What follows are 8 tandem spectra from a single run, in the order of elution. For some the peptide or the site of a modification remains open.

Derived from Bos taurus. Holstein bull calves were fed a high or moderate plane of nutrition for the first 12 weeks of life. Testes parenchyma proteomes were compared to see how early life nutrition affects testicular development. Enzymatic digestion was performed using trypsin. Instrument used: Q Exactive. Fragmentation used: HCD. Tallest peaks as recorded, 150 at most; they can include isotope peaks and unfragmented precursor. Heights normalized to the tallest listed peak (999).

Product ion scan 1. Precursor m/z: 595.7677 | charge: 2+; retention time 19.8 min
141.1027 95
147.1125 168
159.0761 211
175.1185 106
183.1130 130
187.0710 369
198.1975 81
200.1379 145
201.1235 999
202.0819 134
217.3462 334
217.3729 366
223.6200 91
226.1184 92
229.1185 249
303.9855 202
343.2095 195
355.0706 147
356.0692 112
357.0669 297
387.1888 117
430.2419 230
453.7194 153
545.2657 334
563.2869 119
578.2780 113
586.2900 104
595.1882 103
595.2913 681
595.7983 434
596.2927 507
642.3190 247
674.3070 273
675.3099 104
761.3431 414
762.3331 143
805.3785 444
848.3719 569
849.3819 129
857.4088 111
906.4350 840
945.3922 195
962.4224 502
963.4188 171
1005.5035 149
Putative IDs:
* DLNSSEDSPAR	0.99
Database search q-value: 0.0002
Measured neutral mass: 1189.521 Da
What each peak is:
| m/z | ion |
|---|---|
| 201.12 | a2 |
| 848.37 | y8 |
| 962.42 | y9 |
| 761.34 | y7 |
| 545.27 | y5 |
| 674.31 | y6 |
| 229.12 | b2 |
| 430.24 | y4 |
| 343.21 | y3 |
| 945.39 | b9 |
| 963.42 | y9+i |
| 202.08 | int(NS) |
| 849.38 | y8+i |
| 175.12 | y1 |
| 675.31 | y6+i |

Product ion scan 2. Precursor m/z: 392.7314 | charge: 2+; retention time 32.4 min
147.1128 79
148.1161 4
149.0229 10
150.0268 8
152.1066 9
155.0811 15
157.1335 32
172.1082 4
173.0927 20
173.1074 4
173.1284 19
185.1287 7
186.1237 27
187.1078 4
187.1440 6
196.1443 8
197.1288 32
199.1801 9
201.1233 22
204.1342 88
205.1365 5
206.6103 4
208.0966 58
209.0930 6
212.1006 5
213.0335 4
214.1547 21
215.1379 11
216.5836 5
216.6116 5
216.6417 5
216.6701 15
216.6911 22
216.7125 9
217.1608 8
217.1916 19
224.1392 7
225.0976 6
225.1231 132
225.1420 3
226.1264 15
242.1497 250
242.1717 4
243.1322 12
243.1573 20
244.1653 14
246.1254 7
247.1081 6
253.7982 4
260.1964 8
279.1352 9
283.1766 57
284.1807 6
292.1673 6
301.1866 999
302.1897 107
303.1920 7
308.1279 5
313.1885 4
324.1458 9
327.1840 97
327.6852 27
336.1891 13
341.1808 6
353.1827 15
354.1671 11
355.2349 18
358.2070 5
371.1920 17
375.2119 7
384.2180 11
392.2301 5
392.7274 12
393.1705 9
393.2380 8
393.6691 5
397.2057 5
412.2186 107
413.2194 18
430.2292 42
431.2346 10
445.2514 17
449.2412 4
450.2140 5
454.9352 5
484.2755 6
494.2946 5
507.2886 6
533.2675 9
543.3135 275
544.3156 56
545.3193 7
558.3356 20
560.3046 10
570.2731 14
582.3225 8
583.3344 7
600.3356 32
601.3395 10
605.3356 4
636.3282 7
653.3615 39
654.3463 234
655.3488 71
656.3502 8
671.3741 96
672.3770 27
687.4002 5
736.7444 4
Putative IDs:
* LQLEPGK	0.99
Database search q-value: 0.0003
Measured neutral mass: 783.448 Da
What each peak is:
| m/z | ion |
|---|---|
| 301.19 | y3 |
| 543.31 | y5 |
| 242.15 | b2 |
| 654.35 | y6-NH3 |
| 225.12 | b2-NH3 |
| 302.19 | y3+i |
| 412.22 | y4-H2O |
| 327.18 | y6-H2O^2 |
| 671.37 | y6 |
| 204.13 | y2 |
| 147.11 | y1 |
| 655.35 | y6-NH3+i |
| 283.18 | y3-H2O |
| 544.32 | y5+i |
| 430.23 | y4 |
| 653.36 | y6-H2O |
| 672.38 | y6+i |
| 327.69 | y6-H2O^2+i |
| 186.12 | y2-H2O |
| 214.15 | a2 |
| 355.23 | b3 |
| 413.22 | y4-H2O+i |
| 371.19 | int(QLE) |
| 353.18 | int(QLE-H2O) |
| 226.13 | b2-NH3+i |
| 155.08 | int(PG) |
| 336.19 | y6^2 |
| 243.13 | int(LE) |
| 384.22 | p-NH3^2 |
| 215.14 | int(LE-CO) |
| 431.23 | y4+i |
| 656.35 | y6-NH3+2i |
| 224.14 | b2-H2O |
| 545.32 | y5+2i |
| 303.19 | y3+2i |
| 284.18 | y3-H2O+i |
| 484.28 | b4 |
| 205.14 | y2+i |
| 397.21 | int(LEPG) |
| 206.61 | y4-H2O^2 |
| 148.12 | y1+i |
| 187.11 | y2-NH3 |

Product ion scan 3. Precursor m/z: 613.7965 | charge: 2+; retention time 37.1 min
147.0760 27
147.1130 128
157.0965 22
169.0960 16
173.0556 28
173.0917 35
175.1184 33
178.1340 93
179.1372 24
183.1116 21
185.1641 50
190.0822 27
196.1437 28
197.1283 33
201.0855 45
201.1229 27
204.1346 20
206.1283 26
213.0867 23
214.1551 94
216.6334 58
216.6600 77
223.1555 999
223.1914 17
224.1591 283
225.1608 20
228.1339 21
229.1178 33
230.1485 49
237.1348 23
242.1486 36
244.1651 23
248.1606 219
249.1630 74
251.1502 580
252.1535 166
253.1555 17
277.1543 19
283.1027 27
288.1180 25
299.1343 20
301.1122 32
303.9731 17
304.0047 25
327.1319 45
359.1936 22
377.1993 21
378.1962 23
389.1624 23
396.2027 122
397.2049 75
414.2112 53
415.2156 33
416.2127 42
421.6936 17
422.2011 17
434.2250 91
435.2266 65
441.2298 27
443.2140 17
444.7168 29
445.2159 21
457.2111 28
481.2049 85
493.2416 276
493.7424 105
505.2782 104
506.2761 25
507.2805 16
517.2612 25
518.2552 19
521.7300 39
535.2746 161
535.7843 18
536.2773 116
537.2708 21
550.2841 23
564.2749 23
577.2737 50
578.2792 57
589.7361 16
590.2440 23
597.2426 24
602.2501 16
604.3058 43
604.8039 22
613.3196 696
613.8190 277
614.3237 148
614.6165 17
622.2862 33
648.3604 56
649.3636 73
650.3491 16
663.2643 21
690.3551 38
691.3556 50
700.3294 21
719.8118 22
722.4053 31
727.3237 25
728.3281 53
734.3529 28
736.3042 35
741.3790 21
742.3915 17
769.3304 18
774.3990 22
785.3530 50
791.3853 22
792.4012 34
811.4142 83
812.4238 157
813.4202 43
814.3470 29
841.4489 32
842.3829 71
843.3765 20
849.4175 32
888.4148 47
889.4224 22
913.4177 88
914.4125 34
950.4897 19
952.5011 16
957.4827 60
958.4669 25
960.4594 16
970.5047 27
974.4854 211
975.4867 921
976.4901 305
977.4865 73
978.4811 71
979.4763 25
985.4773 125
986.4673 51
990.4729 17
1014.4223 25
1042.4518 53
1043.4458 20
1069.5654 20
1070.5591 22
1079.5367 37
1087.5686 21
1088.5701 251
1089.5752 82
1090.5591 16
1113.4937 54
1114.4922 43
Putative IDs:
* IRSTM[Oxidation]EGGTMK	0.80
* IRSTM[Oxidation]EGGMTK	0.05
Measured neutral mass: 1225.578 Da
What each peak is, taking the likeliest candidate:
| m/z | ion |
|---|---|
| 493.24 | y5 |
| 147.11 | y1 |
| 1113.49 | y10 |
| 1114.49 | y10+i |
| 622.29 | y6 |
| 734.35 | b6 |
| 791.39 | b7 |
| 769.33 | y7 |

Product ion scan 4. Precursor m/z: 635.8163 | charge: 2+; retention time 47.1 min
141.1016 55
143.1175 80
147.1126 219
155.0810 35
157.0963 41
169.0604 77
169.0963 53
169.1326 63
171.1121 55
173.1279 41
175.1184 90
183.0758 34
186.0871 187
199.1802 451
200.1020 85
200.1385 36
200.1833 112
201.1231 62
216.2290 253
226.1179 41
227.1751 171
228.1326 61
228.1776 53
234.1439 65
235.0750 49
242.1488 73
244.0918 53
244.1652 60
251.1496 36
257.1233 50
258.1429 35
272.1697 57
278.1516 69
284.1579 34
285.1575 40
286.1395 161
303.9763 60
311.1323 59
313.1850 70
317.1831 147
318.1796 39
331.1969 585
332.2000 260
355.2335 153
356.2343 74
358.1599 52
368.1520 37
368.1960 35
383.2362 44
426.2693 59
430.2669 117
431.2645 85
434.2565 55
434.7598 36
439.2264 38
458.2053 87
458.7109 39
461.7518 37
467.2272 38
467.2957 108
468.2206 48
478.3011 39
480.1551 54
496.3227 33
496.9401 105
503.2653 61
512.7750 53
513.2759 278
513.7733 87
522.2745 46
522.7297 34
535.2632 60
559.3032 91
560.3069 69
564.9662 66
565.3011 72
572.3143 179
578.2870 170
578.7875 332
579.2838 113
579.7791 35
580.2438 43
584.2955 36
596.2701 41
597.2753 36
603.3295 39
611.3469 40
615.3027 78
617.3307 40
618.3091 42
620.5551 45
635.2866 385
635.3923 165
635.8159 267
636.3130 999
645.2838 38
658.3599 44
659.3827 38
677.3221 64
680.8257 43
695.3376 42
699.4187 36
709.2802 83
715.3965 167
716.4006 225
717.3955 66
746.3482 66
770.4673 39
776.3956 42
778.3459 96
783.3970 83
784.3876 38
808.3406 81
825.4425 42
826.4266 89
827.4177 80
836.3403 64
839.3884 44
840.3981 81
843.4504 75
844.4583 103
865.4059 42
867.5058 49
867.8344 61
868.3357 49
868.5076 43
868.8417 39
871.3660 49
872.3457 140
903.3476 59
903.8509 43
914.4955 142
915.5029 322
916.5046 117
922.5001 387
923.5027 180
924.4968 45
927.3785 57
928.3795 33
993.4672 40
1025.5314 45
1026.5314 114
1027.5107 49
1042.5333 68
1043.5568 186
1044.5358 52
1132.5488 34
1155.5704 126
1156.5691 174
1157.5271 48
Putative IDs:
* LLEHGWEQMK	0.90
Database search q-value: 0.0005
Measured neutral mass: 1269.618 Da
What each peak is:
| m/z | ion |
|---|---|
| 199.18 | a2 |
| 147.11 | y1 |
| 227.18 | b2 |
| 200.18 | a2+i |
| 778.35 | y6 |
| 458.21 | y7^2 |
| 278.15 | y2 |
| 535.26 | y4 |
| 228.18 | b2+i |
| 1157.53 | y9 |
| 865.41 | b7 |
| 993.47 | b8 |
| 458.71 | y7^2+i |
| 522.73 | y8^2 |
Probable co-eluting peptide: LLQAQGVEVPSK (2+), giving y2 234.14, y3 331.20, b3 355.23, b4 426.27, y5 559.30, b6 611.35, y7 715.40, y8 843.45

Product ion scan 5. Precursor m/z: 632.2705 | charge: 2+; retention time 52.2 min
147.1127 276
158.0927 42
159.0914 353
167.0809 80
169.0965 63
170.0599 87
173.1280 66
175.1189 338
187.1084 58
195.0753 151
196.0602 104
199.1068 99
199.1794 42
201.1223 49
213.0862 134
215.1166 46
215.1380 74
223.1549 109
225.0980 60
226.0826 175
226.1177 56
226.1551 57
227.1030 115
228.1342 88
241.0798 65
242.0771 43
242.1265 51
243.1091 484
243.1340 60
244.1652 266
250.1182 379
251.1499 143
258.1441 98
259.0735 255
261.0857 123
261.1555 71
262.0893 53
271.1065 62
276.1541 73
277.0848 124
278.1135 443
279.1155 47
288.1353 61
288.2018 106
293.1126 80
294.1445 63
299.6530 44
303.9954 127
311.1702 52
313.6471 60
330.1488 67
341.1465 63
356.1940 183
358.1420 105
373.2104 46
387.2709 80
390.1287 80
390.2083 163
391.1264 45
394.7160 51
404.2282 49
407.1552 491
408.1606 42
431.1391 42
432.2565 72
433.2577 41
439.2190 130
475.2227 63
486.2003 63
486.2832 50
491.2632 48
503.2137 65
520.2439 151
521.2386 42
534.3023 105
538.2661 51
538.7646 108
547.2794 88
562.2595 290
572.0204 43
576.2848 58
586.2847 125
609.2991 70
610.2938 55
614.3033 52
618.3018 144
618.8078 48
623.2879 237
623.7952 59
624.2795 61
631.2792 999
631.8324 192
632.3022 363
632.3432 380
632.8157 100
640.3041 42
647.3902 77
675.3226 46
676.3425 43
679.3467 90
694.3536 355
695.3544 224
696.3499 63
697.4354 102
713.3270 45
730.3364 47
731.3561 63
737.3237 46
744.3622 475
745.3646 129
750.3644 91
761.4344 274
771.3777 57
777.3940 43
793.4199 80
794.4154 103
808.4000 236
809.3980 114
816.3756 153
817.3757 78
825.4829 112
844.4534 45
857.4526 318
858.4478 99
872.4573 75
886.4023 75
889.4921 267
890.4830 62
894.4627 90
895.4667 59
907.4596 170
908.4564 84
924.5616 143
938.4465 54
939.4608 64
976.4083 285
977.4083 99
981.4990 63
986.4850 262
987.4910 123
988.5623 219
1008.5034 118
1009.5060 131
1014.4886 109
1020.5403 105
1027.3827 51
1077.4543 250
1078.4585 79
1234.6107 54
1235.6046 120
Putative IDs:
* WTC[Carbamidomethyl]TEFYEK	0.90
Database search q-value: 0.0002
Measured neutral mass: 1262.526 Da
What each peak is:
| m/z | ion |
|---|---|
| 159.09 | imm(W) |
| 976.41 | y7 |
| 147.11 | y1 |
| 1077.45 | y8 |
| 816.38 | y6 |
| 439.22 | y3 |
| 586.28 | y4 |
| 977.41 | y7+i |
| 258.14 | y2-H2O |
| 1078.46 | y8+i |
| 817.38 | y6+i |
| 276.15 | y2 |
| 288.14 | b2 |
Probable co-eluting peptide: EM[Oxidation]VQNLM[Oxidation]VLR (2+), giving y1 175.12, b2 277.08, y2 288.20, y3 387.27, y4 534.30, y5 647.39, y6 761.43, y7 889.49, y8 988.56

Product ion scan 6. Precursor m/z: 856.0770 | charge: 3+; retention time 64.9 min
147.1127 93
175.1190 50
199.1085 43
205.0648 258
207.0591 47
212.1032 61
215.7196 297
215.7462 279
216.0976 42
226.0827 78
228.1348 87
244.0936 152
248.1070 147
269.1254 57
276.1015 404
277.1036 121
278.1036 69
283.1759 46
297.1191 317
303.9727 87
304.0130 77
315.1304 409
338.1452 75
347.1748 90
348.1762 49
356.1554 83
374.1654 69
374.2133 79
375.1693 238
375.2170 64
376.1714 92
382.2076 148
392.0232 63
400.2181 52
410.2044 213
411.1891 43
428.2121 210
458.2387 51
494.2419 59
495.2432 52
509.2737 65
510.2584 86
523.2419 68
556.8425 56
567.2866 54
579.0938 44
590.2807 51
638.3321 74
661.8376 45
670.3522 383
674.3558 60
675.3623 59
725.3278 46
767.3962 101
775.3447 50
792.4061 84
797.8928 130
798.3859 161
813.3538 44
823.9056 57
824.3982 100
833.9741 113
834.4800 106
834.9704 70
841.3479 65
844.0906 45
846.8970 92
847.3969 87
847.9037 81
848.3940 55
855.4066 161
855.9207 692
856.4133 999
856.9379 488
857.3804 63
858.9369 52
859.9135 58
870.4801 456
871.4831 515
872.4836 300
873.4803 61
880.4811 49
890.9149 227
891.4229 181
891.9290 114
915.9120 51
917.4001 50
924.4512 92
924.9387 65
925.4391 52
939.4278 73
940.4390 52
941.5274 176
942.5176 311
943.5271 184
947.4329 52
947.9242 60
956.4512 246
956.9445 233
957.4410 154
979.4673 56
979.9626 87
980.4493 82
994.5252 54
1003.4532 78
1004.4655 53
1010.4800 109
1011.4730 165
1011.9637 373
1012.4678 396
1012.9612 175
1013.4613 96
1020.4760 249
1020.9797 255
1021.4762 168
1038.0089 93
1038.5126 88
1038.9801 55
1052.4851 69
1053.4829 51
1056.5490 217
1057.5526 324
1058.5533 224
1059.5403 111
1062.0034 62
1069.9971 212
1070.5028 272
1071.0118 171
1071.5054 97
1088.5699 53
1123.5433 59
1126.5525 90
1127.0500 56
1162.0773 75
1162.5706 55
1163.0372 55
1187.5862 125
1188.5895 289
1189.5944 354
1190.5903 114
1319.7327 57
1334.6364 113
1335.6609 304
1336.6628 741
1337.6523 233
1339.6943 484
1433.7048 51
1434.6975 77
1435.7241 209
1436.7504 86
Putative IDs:
* ENALVQMADGSQAQLAM[Oxidation]SHLNGHK	0.90
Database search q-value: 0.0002
Measured neutral mass: 2565.209 Da
What each peak is:
| m/z | ion |
|---|---|
| 315.13 | b3 |
| 1012.47 | y19-NH3^2+i |
| 1011.96 | y19-NH3^2 |
| 297.12 | b3-H2O |
| 1070.50 | y20^2+i |
| 1020.98 | y19^2+i |
| 1020.48 | y19^2 |
| 956.45 | y18^2 |
| 956.94 | y18^2+i |
| 890.91 | y17^2 |
| 410.20 | b4-H2O |
| 1070.00 | y20^2 |
| 428.21 | b4 |
| 891.42 | y17^2+i |
| 1012.96 | y19-NH3^2+2i |
| 1071.01 | y20^2+2i |
| 1021.48 | y19^2+2i |
| 1011.47 | b10-H2O |
| 957.44 | y18^2+2i |
| 244.09 | b2 |
| 797.89 | y15^2 |
| 891.93 | y17^2+2i |
| 1010.48 | y9 |
| 1071.51 | y20^2+3i |
| 1013.46 | y19-NH3^2+3i |
| 147.11 | y1 |
| 1038.01 | y20-CH4SO^2 |
| 846.90 | y16-NH3^2 |
| 924.45 | y18-CH4SO^2 |
| 1126.55 | y21^2 |
| 1038.51 | y20-CH4SO^2+i |
| 847.40 | y16-NH3^2+i |
| 510.26 | b5-NH3 |
| 792.41 | y7 |
| 847.90 | y16-NH3^2+2i |
| 226.08 | b2-H2O |
| 1434.70 | y13-NH3+i |
| 1162.08 | y22^2 |
| 939.43 | y8 |
| 509.27 | b5-H2O |
| 1127.05 | y21^2+i |
| 1162.57 | y22^2+i |
| 947.43 | y18-H2O^2 |
| 400.22 | a4 |
| 940.44 | y8+i |
| 1433.70 | y13-NH3 |
| 661.84 | y12^2 |
| 411.19 | b4-NH3 |
| 216.10 | a2 |
Probable co-eluting peptide: M[Oxidation]GAVFMDAPVSGGVGAAR (2+), giving y1 175.12, b2 205.06, b3 276.10, y4 374.21, b4 375.17, y8 674.36, y10 870.48, y12 1056.55, y13 1187.59

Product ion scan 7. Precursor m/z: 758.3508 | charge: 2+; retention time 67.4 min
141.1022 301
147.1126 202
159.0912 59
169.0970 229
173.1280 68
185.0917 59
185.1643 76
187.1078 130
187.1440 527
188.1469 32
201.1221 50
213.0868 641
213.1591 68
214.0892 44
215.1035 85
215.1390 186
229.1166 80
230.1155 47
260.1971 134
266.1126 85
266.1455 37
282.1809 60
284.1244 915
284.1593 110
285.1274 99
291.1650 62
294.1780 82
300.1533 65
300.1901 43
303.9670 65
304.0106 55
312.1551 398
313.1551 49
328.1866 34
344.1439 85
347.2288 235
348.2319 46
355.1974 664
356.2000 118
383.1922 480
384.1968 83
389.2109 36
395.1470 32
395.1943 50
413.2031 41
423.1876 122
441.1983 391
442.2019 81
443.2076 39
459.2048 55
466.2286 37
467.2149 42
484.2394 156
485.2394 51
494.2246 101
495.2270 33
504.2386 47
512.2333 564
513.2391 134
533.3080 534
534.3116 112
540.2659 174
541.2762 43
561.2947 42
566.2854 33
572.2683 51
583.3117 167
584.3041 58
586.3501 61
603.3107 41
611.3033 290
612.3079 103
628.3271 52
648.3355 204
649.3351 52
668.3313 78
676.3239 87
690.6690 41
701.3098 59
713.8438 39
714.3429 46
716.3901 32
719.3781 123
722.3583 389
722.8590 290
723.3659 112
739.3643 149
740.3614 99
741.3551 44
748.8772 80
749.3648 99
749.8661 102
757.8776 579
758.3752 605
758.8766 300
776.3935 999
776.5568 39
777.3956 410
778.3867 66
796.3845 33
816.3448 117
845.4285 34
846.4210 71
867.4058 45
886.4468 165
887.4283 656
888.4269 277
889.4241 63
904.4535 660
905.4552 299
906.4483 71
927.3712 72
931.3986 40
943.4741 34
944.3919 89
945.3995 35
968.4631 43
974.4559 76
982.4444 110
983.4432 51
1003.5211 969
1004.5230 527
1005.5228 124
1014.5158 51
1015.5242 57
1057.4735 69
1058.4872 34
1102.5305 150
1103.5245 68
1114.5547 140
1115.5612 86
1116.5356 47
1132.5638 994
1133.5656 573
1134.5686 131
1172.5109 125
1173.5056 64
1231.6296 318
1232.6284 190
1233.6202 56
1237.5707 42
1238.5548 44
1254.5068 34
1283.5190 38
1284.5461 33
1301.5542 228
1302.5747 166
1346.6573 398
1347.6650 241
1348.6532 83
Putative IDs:
* TLEDLQDEYDFK	0.90
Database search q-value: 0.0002
Measured neutral mass: 1514.687 Da
What each peak is:
| m/z | ion |
|---|---|
| 187.14 | a2 |
| 441.20 | b4-H2O |
| 1301.55 | y10 |
| 147.11 | y1 |
| 215.14 | b2 |
| 1172.51 | y9 |
| 816.34 | y6 |
| 944.39 | y7 |
| 294.18 | y2 |
| 442.20 | b4-H2O+i |
| 927.37 | y7-NH3 |
| 1057.47 | y8 |
| 1173.51 | y9+i |
| 701.31 | y5 |
| 459.20 | b4 |
| 572.27 | y4 |
| 443.21 | b4-H2O+2i |
| 1283.52 | y10-H2O |
| 945.40 | y7+i |
| 188.15 | a2+i |
Probable co-eluting peptide: APDVEVQGADWSLK (2+), giving b2 169.10, y2 260.20, b3 284.12, y3 347.23, b4 383.19, b5 512.23, y4 533.31, b6 611.30, y5 648.34, y7 776.39, b8 796.38, y8 904.45, b10 982.44, y9 1003.52, y10 1132.56, y11 1231.63, y12 1346.66

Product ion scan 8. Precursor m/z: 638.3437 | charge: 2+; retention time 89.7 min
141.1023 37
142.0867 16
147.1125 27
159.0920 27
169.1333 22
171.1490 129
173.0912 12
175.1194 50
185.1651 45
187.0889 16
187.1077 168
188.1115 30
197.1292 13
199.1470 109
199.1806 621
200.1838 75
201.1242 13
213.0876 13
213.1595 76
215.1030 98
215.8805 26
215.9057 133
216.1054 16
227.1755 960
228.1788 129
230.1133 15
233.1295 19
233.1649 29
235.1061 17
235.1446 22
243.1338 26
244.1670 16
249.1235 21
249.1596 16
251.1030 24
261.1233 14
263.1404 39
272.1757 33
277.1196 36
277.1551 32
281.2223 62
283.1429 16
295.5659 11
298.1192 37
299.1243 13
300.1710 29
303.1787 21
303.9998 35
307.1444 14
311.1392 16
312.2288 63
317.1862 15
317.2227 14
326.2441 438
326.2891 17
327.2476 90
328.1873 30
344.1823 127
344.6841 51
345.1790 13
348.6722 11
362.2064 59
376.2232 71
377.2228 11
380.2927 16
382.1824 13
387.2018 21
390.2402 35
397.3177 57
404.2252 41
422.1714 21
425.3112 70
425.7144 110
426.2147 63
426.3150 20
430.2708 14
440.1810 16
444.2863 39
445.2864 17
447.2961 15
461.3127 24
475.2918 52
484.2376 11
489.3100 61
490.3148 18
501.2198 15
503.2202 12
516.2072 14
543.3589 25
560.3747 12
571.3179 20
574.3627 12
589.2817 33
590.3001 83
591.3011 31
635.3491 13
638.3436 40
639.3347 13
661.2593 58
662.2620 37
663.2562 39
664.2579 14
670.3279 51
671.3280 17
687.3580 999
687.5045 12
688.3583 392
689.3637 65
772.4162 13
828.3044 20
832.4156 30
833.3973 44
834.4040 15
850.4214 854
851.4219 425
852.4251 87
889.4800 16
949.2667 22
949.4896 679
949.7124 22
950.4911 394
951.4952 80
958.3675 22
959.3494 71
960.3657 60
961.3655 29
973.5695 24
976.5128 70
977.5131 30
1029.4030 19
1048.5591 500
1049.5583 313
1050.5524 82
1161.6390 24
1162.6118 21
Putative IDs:
* LWSWEVLSQK	0.90
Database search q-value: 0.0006
Measured neutral mass: 1274.673 Da
What each peak is:
| m/z | ion |
|---|---|
| 976.51 | y8 |
| 362.21 | y3 |
| 475.29 | y4 |
| 638.34 | p^2 |
| 272.18 | a2 |
| 977.51 | y8+i |
| 300.17 | b2 |
| 147.11 | y1 |
| 159.09 | imm(W) |
| 1162.61 | y9 |
| 387.20 | b3 |
| 889.48 | y7 |
| 345.18 | y3-NH3 |
| 574.36 | y5 |
Probable co-eluting peptide: LLVVYPWTQR (2+), giving y1 175.12, b2 227.18, y2 303.18, b3 326.24, y3 404.23, b4 425.31, y5 687.36, y6 850.42, y7 949.49, y8 1048.56, y9 1161.64